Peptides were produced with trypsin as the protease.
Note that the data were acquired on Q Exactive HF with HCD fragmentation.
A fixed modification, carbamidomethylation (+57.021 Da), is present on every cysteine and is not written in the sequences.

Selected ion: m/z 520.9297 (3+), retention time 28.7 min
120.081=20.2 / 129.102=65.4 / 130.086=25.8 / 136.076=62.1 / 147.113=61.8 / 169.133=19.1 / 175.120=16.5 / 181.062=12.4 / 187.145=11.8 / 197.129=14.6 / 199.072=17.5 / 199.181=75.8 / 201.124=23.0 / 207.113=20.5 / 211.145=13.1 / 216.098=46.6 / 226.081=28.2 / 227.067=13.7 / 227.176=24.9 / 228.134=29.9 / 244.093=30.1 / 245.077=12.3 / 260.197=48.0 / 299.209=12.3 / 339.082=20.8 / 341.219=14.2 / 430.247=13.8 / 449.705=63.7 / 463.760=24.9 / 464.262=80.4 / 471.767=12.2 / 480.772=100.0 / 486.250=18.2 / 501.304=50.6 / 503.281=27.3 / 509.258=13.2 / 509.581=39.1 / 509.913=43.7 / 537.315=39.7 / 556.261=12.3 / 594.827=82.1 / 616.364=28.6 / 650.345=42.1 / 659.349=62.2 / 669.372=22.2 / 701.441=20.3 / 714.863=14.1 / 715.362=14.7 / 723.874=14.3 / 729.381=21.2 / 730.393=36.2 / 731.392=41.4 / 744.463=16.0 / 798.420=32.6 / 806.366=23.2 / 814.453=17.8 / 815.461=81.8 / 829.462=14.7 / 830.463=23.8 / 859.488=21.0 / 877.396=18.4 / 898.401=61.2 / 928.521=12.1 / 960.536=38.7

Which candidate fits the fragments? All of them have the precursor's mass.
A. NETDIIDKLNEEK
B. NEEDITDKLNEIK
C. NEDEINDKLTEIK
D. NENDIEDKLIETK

Answer: B, NEEDITDKLNEIK. Matched b and y ions: 4 for A, 14 for B, 8 for C and 4 for D.

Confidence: 99%
Peaks accounted for: 129.10 (y1-H2O) | 130.09 (y1-NH3) | 147.11 (y1) | 216.10 (a2) | 226.08 (b2-H2O) | 227.07 (b2-NH3) | 244.09 (b2) | 260.20 (y2) | 430.25 (y7 2+) | 471.77 (y8-H2O 2+) | 480.77 (y8 2+) | 503.28 (y4) | 537.32 (y9 2+) | 594.83 (y10 2+) | 616.36 (y5) | 650.35 (y11-H2O 2+) | 659.35 (y11 2+) | 714.86 (y12-H2O 2+) | 715.36 (y12-NH3 2+) | 723.87 (y12 2+) | 744.46 (y6) | 859.49 (y7) | 960.54 (y8)